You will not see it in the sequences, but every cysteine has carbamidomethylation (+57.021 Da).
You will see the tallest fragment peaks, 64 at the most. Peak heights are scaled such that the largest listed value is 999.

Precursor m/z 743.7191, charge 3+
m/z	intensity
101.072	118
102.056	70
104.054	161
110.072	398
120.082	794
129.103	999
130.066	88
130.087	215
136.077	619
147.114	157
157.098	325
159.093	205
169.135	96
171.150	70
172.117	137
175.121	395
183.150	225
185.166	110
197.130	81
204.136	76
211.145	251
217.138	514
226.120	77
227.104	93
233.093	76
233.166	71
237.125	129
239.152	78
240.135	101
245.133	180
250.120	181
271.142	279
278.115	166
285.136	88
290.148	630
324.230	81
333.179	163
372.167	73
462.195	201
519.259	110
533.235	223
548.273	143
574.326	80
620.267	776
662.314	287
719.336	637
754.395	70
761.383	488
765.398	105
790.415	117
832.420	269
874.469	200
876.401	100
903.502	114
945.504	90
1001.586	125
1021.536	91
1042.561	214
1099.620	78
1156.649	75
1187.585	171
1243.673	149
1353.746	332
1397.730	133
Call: GVNYASFHPTLPLIVSAGDDR
Confidence in the match: 99%
Mods: none
Molecular formula: C100H153N27O31
Calculated monoisotopic mass: 2228.1226 Da
Backbone bonds with an ion: 12 of 20
Protein match: Coatomer subunit alpha (CAALFM_C301720CA, A0A1D8PJB0)
Protein's organism: Candida albicans
Precursor neutral mass: 2228.135 Da
Fragment ions: 110.072 immonium H; 120.082 immonium F; 129.103 a2; 136.077 immonium Y; 157.098 b2; 175.121 y1; 183.150 internal-LP-CO; 211.145 internal-LP; 250.120 internal-NY-CO; 271.142 b3; 278.115 internal-NY; 285.136 internal-FH; 290.148 y2; 324.230 internal-LPL; 372.167 internal-SFH; 462.195 y4; 533.235 y5; 620.267 y6; 719.336 y7; 832.420 y8; 876.401 b8; 945.504 y9; 1042.561 y10; 1187.585 b11; 1353.746 y13; 1397.730 b13

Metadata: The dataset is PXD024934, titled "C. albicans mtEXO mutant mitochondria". The sample was sourced from Candida albicans. Recorded for this sample: material: isolated mitochondria; extract: FASP trypsin digest. Protein digestion was performed with trypsin. Tandem mass spectra were obtained on LTQ Orbitrap Elite by means of HCD fragmentation.